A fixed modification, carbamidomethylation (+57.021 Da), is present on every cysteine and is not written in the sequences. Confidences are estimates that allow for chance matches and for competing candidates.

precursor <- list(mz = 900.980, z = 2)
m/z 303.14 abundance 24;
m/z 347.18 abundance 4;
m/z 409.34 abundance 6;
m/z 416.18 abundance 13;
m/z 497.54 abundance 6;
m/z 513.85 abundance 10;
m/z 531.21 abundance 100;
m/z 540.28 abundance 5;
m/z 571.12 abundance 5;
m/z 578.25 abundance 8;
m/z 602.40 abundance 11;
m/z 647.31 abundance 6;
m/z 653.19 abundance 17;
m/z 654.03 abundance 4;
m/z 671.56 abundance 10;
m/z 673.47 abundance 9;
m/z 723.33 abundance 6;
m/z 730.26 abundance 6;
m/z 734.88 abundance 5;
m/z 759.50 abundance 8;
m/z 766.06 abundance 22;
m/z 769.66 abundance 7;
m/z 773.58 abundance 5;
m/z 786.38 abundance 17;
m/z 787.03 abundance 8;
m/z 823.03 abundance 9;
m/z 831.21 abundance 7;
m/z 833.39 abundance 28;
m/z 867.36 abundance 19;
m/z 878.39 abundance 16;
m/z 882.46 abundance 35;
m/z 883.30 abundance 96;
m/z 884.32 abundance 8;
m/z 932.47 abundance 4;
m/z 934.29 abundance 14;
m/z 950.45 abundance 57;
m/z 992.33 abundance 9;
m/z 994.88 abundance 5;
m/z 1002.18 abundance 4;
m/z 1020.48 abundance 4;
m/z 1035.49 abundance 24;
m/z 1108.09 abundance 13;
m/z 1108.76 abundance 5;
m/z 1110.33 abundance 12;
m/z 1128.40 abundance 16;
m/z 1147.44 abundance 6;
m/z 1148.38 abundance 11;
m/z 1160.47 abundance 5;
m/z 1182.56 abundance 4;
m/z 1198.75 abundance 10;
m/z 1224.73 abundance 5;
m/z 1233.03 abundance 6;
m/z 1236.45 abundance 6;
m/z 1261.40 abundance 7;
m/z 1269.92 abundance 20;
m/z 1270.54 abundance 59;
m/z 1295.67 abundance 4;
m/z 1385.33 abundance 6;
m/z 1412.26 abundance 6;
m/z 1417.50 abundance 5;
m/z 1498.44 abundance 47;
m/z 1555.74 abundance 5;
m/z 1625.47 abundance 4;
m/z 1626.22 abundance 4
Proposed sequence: (+26)-LTAIDILTTCAADIQR
Reliability: very likely, 90%
Modifications: an acetaldehyde adduct on the N-terminus
Calculated monoisotopic mass: 1799.9451 Da
Bonds covered: 11 of 15
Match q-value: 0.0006
Source protein: U5 small nuclear ribonucleoprotein 200 kDa helicase (SNRNP200, O75643)
Protein positions: 1571-1586
Observed mass: 1799.945 Da
Explained peaks: 303.14: y2 | 416.18: y3 | 531.21: y4 | 540.28: b5 | 602.40: y5 | 653.19: b6 | 654.03: b6 iso1 | 673.47: y6 | 766.06: b7 | 831.21: y15²⁺ | 833.39: y7 | 867.36: b8 | 934.29: y8 | 950.45: b9-H2O | 1035.49: y9 | 1110.33: b10-H2O | 1128.40: b10 | 1148.38: y10 | 1261.40: y11 | 1270.54: b12 | 1498.44: b14

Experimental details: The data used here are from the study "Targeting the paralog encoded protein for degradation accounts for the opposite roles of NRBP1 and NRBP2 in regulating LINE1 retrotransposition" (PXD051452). In terms of species, the sample is from Homo sapiens. Experimental condition: strain: MCF-7; material: cells; extract: immunoprecipitate, in-gel trypsin digest. The proteins were cleaved with trypsin. Fragments were measured at unit resolution, so match them within 0.5 m/z.